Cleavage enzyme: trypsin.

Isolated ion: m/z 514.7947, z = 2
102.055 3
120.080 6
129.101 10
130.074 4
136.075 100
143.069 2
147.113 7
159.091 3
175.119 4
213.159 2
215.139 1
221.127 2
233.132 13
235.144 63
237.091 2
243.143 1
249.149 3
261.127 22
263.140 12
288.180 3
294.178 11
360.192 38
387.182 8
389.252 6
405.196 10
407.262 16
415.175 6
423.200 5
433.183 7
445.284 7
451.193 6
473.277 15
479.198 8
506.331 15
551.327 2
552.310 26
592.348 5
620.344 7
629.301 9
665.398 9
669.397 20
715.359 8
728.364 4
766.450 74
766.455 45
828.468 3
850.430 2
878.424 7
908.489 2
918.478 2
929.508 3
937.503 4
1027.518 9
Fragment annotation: y1 +K 147.113 | y2 +F 294.178 | y3 +I 407.262 | y4 +V 506.331 | y5 +Y 669.397 | y6 +P 766.450 | y7 +Y 929.508 | b2 +VY 263.140 | b3 +P 360.192 | y1-H2O 129.101 | y3-H2O 389.252 | a2 235.144 | int(VI) 213.159 | int(PYVI) 473.277 | int(PYVIF) 620.344 | imm F 120.080 | imm Y 136.075
First choice: VYPYVIFK
Match probability: 0.50
Lower-ranked matches: VYPYVLFK - 0.50